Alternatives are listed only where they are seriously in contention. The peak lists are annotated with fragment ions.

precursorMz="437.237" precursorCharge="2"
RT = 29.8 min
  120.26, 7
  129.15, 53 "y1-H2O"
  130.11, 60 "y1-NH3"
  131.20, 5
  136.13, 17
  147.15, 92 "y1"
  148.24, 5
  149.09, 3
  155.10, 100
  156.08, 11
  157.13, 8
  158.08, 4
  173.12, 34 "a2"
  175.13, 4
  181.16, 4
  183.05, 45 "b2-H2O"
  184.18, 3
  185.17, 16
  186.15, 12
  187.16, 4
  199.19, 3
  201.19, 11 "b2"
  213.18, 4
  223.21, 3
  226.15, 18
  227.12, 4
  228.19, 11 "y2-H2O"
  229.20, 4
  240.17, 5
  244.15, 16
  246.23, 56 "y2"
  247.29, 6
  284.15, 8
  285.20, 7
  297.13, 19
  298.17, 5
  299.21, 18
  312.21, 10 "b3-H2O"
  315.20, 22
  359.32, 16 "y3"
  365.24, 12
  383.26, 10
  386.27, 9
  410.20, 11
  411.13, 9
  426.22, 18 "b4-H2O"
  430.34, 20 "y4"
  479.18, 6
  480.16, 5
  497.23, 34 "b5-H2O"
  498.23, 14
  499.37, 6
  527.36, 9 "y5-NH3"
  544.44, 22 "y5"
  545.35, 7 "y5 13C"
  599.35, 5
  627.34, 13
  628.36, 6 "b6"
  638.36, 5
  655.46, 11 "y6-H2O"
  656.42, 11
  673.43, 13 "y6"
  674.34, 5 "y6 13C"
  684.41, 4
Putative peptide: EAENALVK (high)
PTMs: none
Chemical formula: C37H64N10O14
Monoisotopic mass: 872.4603 Da
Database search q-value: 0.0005
From protein: Serine hydroxymethyltransferase (glyA, A0A444W036)
Location: 338-345
Neutral mass: 872.459 Da
Residues whose order the peaks leave open: E1-A2

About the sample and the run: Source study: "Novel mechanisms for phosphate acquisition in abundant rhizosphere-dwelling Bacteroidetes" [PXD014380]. Organism of origin: Flavobacterium sp. 316. Digested with trypsin. Measurements were performed with Orbitrap Fusion ETD as the instrument. Fragments were measured at unit resolution, so match them within 0.5 m/z.